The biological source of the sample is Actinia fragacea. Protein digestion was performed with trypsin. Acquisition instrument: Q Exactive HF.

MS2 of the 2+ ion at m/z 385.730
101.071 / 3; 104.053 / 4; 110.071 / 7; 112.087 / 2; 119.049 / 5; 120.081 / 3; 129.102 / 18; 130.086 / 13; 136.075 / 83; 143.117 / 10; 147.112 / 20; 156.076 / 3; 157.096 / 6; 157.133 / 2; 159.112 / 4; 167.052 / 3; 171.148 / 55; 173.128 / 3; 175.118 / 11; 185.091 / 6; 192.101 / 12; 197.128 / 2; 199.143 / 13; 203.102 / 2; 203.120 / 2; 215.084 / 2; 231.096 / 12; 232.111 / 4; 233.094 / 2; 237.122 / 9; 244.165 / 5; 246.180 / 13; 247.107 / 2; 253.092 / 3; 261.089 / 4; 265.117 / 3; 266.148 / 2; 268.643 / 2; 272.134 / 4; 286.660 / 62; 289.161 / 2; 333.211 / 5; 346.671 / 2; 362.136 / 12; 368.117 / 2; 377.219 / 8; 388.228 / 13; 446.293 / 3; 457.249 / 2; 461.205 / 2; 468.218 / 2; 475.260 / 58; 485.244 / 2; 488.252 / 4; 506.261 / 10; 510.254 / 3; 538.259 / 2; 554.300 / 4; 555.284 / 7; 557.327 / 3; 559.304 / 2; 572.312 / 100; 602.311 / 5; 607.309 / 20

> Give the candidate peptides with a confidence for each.
VVPSVNR
Estimated probability: 0.98

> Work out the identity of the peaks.
175.12 (y1) | 289.16 (y2) | 388.23 (y3) | 475.26 (y4) | 572.31 (y5) | 286.66 (y5++) | 199.14 (b2) | 272.13 (y2-NH3) | 457.25 (y4-H2O) | 554.30 (y5-H2O) | 555.28 (y5-NH3) | 171.15 (a2) | 157.10 (internal-PS-CO) | 185.09 (internal-PS) | 197.13 (internal-VP) | 112.09 (R-NH3 immonium)